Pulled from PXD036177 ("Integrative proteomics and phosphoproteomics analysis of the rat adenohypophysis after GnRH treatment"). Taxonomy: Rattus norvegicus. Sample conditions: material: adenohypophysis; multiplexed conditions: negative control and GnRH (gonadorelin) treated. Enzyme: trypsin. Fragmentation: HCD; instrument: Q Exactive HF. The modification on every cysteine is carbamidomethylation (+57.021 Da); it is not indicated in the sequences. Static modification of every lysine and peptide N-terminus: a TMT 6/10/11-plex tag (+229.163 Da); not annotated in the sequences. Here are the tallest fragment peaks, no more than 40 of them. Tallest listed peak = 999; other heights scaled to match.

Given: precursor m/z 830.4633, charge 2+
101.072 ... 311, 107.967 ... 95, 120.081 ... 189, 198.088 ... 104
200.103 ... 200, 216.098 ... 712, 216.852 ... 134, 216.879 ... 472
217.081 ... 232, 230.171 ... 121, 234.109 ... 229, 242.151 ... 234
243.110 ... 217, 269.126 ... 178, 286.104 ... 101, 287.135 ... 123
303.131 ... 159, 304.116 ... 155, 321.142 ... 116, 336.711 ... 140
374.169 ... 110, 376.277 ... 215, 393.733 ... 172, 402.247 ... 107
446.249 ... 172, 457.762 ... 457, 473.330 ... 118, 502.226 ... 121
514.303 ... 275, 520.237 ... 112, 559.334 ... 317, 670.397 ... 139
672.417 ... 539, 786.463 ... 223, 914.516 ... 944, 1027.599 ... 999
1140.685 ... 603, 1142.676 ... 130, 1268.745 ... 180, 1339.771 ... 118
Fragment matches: b7 at 1027.599, b6 at 914.516, y2-H2O at 216.098, b8 at 1140.685, b4 at 672.417, b3 at 559.334, imm Q at 101.072, internal QL at 242.151, y2-NH3 at 217.081, y2 at 234.109, b5 at 786.463, internal NQ at 243.110, internal QA at 200.103, b9 at 1268.745, internal QAS-H2O at 269.126, b2 at 446.249, y3-H2O at 303.131, y3-NH3 at 304.116, internal QAS at 287.135, whole tag at 230.171, y5-H2O at 502.226, b10 at 1339.771, y3 at 321.142, y5 at 520.237, y4-H2O at 374.169
Peptide call: TDLLNQLIQASQS
Assignment confidence: near certain, 99%
Mods: only the fixed ones; Elemental formula: C68[13C]4H123N18[15N]O25; Error: +4.7 ppm; Protein: Receptor-interacting serine/threonine-protein kinase 1 (Ripk1, A6J7H3); Protein positions: 646-658; Observed mass: 1658.912 Da; Order not fixed by the main ion series: T1-D2, Q12-S13